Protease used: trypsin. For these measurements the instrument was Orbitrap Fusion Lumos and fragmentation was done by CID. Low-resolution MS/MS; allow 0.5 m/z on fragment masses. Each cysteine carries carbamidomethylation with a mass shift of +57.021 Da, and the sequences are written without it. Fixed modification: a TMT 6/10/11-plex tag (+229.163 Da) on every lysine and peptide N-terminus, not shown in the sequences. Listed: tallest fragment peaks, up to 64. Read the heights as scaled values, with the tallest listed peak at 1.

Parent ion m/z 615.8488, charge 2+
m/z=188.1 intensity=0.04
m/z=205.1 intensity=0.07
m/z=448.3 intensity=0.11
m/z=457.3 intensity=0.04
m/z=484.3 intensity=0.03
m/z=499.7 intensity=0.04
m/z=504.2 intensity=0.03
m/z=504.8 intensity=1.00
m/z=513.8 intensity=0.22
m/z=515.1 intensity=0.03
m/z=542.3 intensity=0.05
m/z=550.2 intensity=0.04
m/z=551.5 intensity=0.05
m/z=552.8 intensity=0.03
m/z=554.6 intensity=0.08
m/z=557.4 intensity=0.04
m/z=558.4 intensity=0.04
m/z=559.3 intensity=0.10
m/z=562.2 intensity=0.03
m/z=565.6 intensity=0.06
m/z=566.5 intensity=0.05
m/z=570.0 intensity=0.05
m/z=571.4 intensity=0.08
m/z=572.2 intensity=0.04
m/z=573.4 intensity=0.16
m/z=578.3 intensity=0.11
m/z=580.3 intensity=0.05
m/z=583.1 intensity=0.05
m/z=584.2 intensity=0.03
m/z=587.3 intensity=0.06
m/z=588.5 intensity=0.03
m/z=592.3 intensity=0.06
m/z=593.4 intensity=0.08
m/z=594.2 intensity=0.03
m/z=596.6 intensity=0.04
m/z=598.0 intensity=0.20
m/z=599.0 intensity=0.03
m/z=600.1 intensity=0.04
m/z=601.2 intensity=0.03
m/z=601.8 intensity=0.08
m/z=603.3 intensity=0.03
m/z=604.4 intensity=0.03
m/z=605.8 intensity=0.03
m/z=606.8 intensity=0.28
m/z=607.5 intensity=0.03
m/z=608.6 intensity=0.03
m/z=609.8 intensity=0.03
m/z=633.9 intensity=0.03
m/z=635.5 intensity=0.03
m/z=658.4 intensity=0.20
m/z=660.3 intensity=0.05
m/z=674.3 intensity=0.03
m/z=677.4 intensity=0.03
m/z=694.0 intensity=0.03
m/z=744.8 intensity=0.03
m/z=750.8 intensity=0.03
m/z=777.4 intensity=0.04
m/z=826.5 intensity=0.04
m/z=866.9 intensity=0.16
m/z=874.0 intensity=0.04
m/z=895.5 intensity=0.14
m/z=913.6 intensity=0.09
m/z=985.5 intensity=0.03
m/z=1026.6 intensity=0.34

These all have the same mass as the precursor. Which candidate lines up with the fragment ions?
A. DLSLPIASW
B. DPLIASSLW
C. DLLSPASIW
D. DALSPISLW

C - DLLSPASIW. b and y ions matched in the spectrum: 4 for A, 4 for B, 8 for C and 4 for D.

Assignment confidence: 99%
What each peak is: b8 at 1026.6 | prec-H2O++ at 606.8 | b4 at 658.4 | y5 at 573.4 | b7-H2O at 895.5 | b7 at 913.6 | b3 at 571.4 | y1 at 205.1 | y6 at 660.3 | b6 at 826.5 | b3 iso1 at 572.2